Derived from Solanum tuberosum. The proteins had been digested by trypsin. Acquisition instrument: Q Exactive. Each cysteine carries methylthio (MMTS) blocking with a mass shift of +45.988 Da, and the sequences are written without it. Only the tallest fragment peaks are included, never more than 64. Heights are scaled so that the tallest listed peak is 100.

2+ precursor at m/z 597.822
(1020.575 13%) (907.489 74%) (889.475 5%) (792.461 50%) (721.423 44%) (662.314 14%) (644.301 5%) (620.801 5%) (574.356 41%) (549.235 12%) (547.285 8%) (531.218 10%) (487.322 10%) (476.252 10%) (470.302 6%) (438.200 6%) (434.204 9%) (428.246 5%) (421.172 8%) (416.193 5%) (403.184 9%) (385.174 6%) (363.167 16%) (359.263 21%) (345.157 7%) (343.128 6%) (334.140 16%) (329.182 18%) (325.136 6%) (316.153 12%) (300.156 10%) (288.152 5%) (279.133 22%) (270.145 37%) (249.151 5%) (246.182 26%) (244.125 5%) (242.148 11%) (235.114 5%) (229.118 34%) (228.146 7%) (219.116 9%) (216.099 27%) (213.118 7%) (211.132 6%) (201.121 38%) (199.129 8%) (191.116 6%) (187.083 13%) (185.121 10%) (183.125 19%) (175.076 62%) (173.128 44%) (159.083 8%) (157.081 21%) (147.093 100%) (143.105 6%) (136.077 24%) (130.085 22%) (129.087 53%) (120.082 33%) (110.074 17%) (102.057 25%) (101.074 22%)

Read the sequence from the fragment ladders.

Neutral mass 1193.629 Da (precursor m/z 597.822, 2+).

From the C-terminus, the y series, with water plus one proton (19.018) as its origin:
y2 246.182: +227.164 = a gap that could be K + V
y3 359.263: +113.081 = L/I
y4 487.322: +128.059 = Q
y5 574.356: +87.034 = S
y6 721.423: +147.067 = F
y7 792.461: +71.038 = A
y8 907.489: +115.028 = D
y9 1020.575: +113.086 = L/I
End of the y ladder to MH+: 174.06 = tentatively S + S

Here is the b series, read from the N-terminus and starting from a proton (1.007):
b 288.152: +287.145 = a gap that could be M + R, or T + W
b 403.184: +115.032 = D

Putting the steps together: <174.06>LDAFSQL<227.164>. This is not a full sequence. L stands for leucine or isoleucine, which have the same mass.

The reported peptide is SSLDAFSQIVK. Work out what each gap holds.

174.06 = SS (calculated 174.064)
227.164 = VK (calculated 227.163)
Total: 1193.629 Da calculated, 1193.629 Da from the precursor.

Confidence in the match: 99%
Peak assignments:
m/z 120.08: immonium F
m/z 130.09: y1-NH3
m/z 246.18: y2
m/z 270.15: b3-H2O
m/z 288.15: b3
m/z 300.16: internal-LDA
m/z 316.15: internal-SLD
m/z 329.18: internal-SQI
m/z 334.14: internal-DAF
m/z 345.16: internal-FSQ-H2O
m/z 359.26: y3
m/z 363.17: internal-FSQ
m/z 385.17: b4-H2O
m/z 403.18: b4
m/z 421.17: internal-DAFS
m/z 434.20: internal-AFSQ
m/z 470.30: y4-NH3
m/z 476.25: internal-FSQI
m/z 487.32: y4
m/z 574.36: y5
m/z 721.42: y6
m/z 792.46: y7
m/z 889.48: y8-H2O
m/z 907.49: y8
m/z 1020.58: y9